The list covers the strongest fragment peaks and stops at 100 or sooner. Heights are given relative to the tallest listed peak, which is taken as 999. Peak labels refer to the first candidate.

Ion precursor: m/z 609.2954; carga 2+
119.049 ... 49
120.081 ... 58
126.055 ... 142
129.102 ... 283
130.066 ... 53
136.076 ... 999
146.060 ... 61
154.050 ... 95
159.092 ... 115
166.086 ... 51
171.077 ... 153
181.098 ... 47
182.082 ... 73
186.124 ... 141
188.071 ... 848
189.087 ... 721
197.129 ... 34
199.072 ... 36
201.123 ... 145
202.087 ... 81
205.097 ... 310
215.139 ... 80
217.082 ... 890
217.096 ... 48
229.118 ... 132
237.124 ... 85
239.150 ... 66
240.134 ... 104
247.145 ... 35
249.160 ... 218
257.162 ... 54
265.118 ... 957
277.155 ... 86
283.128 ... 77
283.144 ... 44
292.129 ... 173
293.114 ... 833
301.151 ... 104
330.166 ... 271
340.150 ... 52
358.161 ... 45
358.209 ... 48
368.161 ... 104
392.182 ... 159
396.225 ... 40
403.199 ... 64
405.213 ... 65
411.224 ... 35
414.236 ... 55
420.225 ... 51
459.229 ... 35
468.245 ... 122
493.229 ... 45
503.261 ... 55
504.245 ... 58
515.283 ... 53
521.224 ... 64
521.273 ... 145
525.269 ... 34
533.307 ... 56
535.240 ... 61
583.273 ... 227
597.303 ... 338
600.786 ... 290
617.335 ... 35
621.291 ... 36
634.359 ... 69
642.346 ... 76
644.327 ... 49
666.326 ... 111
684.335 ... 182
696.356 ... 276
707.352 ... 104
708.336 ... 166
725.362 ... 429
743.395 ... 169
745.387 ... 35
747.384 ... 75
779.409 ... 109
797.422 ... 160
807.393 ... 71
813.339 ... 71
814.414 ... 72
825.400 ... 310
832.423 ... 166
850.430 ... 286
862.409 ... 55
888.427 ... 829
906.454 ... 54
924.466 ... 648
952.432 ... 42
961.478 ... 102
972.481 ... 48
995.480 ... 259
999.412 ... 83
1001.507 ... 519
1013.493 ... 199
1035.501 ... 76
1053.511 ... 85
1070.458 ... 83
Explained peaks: y1 +W = 205.097 | y2 +Y = 368.161 | y4 +KT = 597.303 | y5 +Q = 725.362 | y6 +Y = 888.427 | y7 +L = 1001.507 | b2 +SE = 217.082 | b3 +L = 330.166 | b4 +Y = 493.229 | b5 +Q = 621.291 | b7 +KT = 850.430 | b8 +Y = 1013.493 | y5-H2O = 707.352 | y5-NH3 = 708.336 | b2-H2O = 199.072 | b7-H2O = 832.423 | b8-H2O = 995.480 | a2 = 189.087 | parent-NH3²⁺ = 600.786 | int(TY-CO) = 237.124 | int(LY-CO) = 249.160 | int(QK) = 257.162 | int(TY) = 265.118 | int(LY) = 277.155 | int(YQ) = 292.129 | int(QKT) = 358.209 | int(LYQ) = 405.213 | int(YQK) = 420.225 | int(YQKT) = 521.273 | int(LYQK) = 533.307 | imm(Y) = 136.076 | imm(W) = 159.092
Match: SELYQKTYW 99%
Modified residues: none | Theoretical neutral mass: 1216.5764 Da | Explained intensity: 53% | Bonds covered: 6 of 8 | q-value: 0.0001 | Residues the ladder does not order: S1-E2, K6-T7
Likely interfering peptide: YEVEIDGKTY [z=2] - y1 = 182.082 | y2 = 283.128 | b2 = 293.114 | b3 = 392.182 | y3 = 411.224 | y4 = 468.245 | b4 = 521.224 | y5 = 583.273 | y6 = 696.356 | y7 = 825.400 | y8 = 924.466 | b9 = 1035.501 | y9 = 1053.511

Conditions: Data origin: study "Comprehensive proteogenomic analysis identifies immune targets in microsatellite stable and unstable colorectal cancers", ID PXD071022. Sample organism: Homo sapiens. Sample details: material: primary tumor tissue (sigmoid colon); clinical group: colon adenocarcinoma; extract: HLA class I peptides (W6/32 immunoprecipitation). No protease step here; the peptides were measured undigested. Instrument of acquisition: Orbitrap Ascend.